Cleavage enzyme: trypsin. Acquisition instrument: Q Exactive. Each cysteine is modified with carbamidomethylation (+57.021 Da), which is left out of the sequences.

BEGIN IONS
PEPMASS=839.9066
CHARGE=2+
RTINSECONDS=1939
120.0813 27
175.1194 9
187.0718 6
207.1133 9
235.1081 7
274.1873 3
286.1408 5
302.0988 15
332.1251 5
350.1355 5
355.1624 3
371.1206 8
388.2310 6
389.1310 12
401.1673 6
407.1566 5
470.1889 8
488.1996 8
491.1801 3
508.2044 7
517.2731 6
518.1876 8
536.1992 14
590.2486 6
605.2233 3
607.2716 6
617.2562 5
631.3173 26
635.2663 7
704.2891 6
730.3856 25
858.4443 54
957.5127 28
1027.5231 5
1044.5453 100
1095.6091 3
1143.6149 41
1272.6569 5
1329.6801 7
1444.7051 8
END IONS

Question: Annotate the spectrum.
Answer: y1 (175.1194); y2 (274.1873); y3 (388.2310); y4 (517.2731); y5 (631.3173); y6 (730.3856); y7 (858.4443); y8 (957.5127); y9 (1044.5453); y10 (1143.6149); y11 (1272.6569); y12 (1329.6801); y13 (1444.7051); b2 (235.1081); b3 (350.1355); b4 (407.1566); b5 (536.1992); b6 (635.2663); y9-17 (1027.5231); b3-18 (332.1251); b5-18 (518.1876); b6-18 (617.2562); b7-18 (704.2891); a2 (207.1133); a5 (508.2044); a6 (607.2716); int. GE (187.0718); int. GEV (286.1408); int. DGE (302.0988); int. SDGE (389.1310); int. DGEV (401.1673); F immonium (120.0813)

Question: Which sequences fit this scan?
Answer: FSDGEVSVQVNENVR
P(correct): 0.99

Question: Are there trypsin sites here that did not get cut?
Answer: No.

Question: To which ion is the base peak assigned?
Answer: What appears at m/z 1044.5453 is y9, namely the last 9 residues (SVQVNENVR), charge 1+.

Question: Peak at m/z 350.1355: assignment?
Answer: The peak at m/z 350.1355 comes from b3, that is, the first 3 residues (FSD), charge 1+.